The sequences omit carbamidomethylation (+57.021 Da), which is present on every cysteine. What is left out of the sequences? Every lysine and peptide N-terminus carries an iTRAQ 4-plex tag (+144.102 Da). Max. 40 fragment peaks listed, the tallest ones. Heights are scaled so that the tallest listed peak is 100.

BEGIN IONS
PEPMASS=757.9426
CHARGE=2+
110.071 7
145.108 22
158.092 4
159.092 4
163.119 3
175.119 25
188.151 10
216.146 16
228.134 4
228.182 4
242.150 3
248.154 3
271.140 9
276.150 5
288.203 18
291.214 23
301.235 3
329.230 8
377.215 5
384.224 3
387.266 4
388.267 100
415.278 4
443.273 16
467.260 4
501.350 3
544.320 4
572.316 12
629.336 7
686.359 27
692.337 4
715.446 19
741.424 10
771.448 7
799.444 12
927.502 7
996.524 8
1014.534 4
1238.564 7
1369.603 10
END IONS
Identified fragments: 291.21 -> y1, 388.27 -> y2, 501.35 -> y3, 216.15 -> b1, 329.23 -> b2, 443.27 -> b3, 572.32 -> b4, 629.34 -> b5, 686.36 -> b6, 799.44 -> b7, 927.50 -> b8, 1014.53 -> b9, 996.52 -> b9-H2O, 188.15 -> a1, 301.24 -> a2, 415.28 -> a3, 544.32 -> a4, 771.45 -> a7, 228.13 -> internal LN, 242.15 -> internal LQ, 145.11 -> whole tag
Top candidate: ALNEGGLQSIPK [0.99]
Calculated mass: 1513.8708 Da
Intensity explained: 67%
Backbone bonds with an ion: 11 of 11
From protein: Electron transfer flavoprotein-ubiquinone oxidoreductase, mitochondrial (Etfdh, Q921G7)
Location: 364-375
Organism: Mus musculus
Observed mass: 1513.871 Da

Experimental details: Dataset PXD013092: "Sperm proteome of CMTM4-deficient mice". Material from Mus musculus was analysed. Experimental condition: material: sperm; itraq mix: Cmtm4 knockout and wild type. Protein digestion was performed with trypsin. Instrument of acquisition: Q Exactive.